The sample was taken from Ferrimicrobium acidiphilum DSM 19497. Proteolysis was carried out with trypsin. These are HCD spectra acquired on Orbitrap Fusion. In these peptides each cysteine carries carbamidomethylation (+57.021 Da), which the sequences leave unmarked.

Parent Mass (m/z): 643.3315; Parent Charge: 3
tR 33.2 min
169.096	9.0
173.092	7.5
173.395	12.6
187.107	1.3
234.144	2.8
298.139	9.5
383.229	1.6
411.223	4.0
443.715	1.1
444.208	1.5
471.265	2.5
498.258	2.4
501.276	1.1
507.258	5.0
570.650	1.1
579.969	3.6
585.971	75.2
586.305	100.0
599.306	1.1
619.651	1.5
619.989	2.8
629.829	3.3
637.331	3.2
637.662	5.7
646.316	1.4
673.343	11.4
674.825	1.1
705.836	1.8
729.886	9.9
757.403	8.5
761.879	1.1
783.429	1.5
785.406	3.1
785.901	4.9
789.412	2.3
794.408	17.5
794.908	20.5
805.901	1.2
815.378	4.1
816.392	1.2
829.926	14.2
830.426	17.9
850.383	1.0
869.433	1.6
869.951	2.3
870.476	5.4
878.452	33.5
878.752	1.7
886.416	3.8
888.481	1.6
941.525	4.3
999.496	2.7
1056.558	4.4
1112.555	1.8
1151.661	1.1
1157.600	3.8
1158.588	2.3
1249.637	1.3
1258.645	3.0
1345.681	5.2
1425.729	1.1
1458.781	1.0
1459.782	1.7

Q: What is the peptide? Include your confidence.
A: ATPAELSTTDALLHCISK, near certain, 99%

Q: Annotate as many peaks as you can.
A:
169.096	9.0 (?)
173.092	7.5 (b2)
173.395	12.6 (?)
187.107	1.3 (?)
234.144	2.8 (y2)
298.139	9.5 (PAE internal)
383.229	1.6 (?)
411.223	4.0 (PAEL internal)
443.715	1.1 (?)
444.208	1.5 (?)
471.265	2.5 (y8^2+)
498.258	2.4 (PAELS internal)
501.276	1.1 (?)
507.258	5.0 (y4)
570.650	1.1 (?)
579.969	3.6 (?)
585.971	75.2 (y16^3+)
586.305	100.0 (y16^3+ iso1)
599.306	1.1 (PAELST internal)
619.651	1.5 (y17^3+)
619.989	2.8 (y17^3+ iso1)
629.829	3.3 (y11^2+)
637.331	3.2 (precursor-H2O^3+)
637.662	5.7 (precursor-NH3^3+)
646.316	1.4 (?)
673.343	11.4 (y12^2+)
674.825	1.1 (?)
705.836	1.8 (?)
729.886	9.9 (y13^2+)
757.403	8.5 (y6)
761.879	1.1 (?)
783.429	1.5 (?)
785.406	3.1 (y14-H2O^2+)
785.901	4.9 (y14-NH3^2+)
789.412	2.3 (?)
794.408	17.5 (y14^2+)
794.908	20.5 (y14^2+ iso1)
805.901	1.2 (?)
815.378	4.1 (?)
816.392	1.2 (?)
829.926	14.2 (y15^2+)
830.426	17.9 (y15^2+ iso1)
850.383	1.0 (?)
869.433	1.6 (?)
869.951	2.3 (?)
870.476	5.4 (?)
878.452	33.5 (y16^2+)
878.752	1.7 (?)
886.416	3.8 (?)
888.481	1.6 (?)
941.525	4.3 (y8)
999.496	2.7 (?)
1056.558	4.4 (y9)
1112.555	1.8 (?)
1151.661	1.1 (?)
1157.600	3.8 (y10)
1158.588	2.3 (?)
1249.637	1.3 (?)
1258.645	3.0 (y11)
1345.681	5.2 (y12)
1425.729	1.1 (?)
1458.781	1.0 (?)
1459.782	1.7 (?)